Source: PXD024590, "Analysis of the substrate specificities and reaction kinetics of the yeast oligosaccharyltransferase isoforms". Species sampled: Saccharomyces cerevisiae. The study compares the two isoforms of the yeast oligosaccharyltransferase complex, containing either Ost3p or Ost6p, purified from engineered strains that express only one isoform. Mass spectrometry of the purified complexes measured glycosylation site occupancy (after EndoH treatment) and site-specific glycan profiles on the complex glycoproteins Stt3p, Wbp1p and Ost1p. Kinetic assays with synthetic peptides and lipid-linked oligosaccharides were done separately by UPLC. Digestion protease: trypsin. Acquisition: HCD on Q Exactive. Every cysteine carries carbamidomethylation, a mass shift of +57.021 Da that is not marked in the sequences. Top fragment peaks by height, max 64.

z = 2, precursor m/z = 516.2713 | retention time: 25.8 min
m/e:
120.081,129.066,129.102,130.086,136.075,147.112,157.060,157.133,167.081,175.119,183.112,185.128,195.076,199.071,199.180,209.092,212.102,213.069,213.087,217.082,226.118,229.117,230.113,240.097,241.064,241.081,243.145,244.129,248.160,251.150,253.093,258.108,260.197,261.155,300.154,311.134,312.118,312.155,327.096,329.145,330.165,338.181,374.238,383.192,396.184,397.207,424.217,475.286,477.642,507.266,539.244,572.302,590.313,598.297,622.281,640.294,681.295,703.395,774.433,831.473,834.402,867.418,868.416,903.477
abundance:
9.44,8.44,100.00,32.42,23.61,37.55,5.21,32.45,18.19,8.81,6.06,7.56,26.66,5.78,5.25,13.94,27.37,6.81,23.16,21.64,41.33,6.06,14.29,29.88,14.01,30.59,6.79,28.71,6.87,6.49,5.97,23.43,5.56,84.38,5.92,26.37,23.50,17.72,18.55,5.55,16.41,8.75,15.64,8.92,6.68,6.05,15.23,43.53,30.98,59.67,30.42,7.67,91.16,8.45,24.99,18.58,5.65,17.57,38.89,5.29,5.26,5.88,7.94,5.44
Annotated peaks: 147.11 is y1 +K, 261.16 is y2 +N, 374.24 is y3 +L, 475.29 is y4 +T, 590.31 is y5 +D, 703.40 is y6 +I, 774.43 is y7 +A, 903.48 is y8 +E, 258.11 is b2 +QE, 329.15 is b3 +A, 129.10 is y1-H2O, 130.09 is y1-NH3, 243.15 is y2-H2O, 244.13 is y2-NH3, 572.30 is y5-H2O, 240.10 is b2-H2O, 241.08 is b2-NH3, 311.13 is b3-H2O, 312.12 is b3-NH3, 424.22 is b4-H2O, 539.24 is b5-H2O, 640.29 is b6-H2O, 867.42 is b8-H2O, 230.11 is a2, 507.27 is parent-H2O^2+, 157.13 is int. AI-CO, 185.13 is int. AI, 199.07 is int. DT-H2O, 217.08 is int. DT, 229.12 is int. ID, 300.15 is int. AID, 312.16 is int. IDT-H2O, 330.17 is int. IDT
Match: QEAIDTLNK
Match probability: 99%
Not ruled out: n/a
Molecular formula: C43H74N12O17
Theoretical neutral mass: 1030.5295 Da
Mass error: -1.4 ppm
Cleavages seen: 8 of 8
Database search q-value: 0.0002
Taxon: Saccharomyces cerevisiae
Precursor neutral mass: 1030.528 Da